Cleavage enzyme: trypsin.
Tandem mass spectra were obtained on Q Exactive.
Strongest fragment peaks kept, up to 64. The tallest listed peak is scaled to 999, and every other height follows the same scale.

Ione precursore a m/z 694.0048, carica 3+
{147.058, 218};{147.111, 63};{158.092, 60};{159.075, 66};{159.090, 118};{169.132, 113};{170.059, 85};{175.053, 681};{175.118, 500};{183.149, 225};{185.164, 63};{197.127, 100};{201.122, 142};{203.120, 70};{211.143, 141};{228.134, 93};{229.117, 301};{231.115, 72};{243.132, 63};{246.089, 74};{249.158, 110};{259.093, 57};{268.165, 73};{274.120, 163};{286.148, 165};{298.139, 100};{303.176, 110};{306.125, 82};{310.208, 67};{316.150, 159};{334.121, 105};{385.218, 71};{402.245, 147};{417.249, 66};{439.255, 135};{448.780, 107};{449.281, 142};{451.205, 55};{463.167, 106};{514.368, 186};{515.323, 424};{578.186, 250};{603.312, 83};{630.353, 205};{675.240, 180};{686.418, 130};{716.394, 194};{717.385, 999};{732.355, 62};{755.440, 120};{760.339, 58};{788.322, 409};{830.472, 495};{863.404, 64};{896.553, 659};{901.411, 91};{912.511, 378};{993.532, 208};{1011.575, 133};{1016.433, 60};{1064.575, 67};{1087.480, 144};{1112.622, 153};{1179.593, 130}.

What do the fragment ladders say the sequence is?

For the precursor at m/z 694.0048 in charge state 3+, the neutral mass is 2078.993 Da.

Take water plus a proton (19.018) as the start and read the y series from the C-terminus:
y1 175.118: +156.100 = R
y2 303.176: +128.058 = Q
y3 402.245: +99.069 = V
y4 515.323: +113.078 = L/I
y5 630.353: +115.030 = D
y6 717.385: +87.032 = S
y7 830.472: +113.087 = L/I
y8 993.532: +163.060 = Y
y9 1064.575: +71.043 = A
y10 1179.593: +115.018 = D
MH+ exceeds the last y ion by 900.41, corresponding to an open gap

b ions read from the N-terminal end; the starting point is a proton (1.007):
b2 334.121: +333.114 = possibly M(+15.99) + W
b3 463.167: +129.046 = E
b4 578.186: +115.019 = D
b5 675.240: +97.054 = P
b6 788.322: +113.082 = L/I
b7 901.411: +113.089 = L/I
b8 1016.433: +115.022 = D
b9 1087.480: +71.047 = A

Putting the steps together: {333.114}EDPLLDAYLSDLVQR. This is not a full sequence. Any L could be I.

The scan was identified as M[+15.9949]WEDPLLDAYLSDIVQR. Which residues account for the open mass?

The gap of 333.114 is M[+15.9949]W, calculated 333.115.
Peptide mass: 2078.998 Da (calculated).

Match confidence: secure
Interpreted peaks: y1-NH3 = 158.092 | imm W = 159.090 | y1 = 175.118 | internal-PL-CO = 183.149 | internal-LS = 201.122 | internal-PL = 211.143 | internal-VQ = 228.134 | internal-LD = 229.117 | y2-NH3 = 286.148 | internal-LSD-H2O = 298.139 | y2 = 303.176 | a2 = 306.125 | internal-LSD = 316.150 | b2 = 334.121 | y3-NH3 = 385.218 | y3 = 402.245 | internal-DPLL = 439.255 | b3 = 463.167 | y4 = 515.323 | b4 = 578.186 | y5 = 630.353 | b5 = 675.240 | y6 = 717.385 | b6 = 788.322 | y7 = 830.472 | b7 = 901.411 | y8 = 993.532 | b8 = 1016.433 | y9 = 1064.575 | b9 = 1087.480 | y10 = 1179.593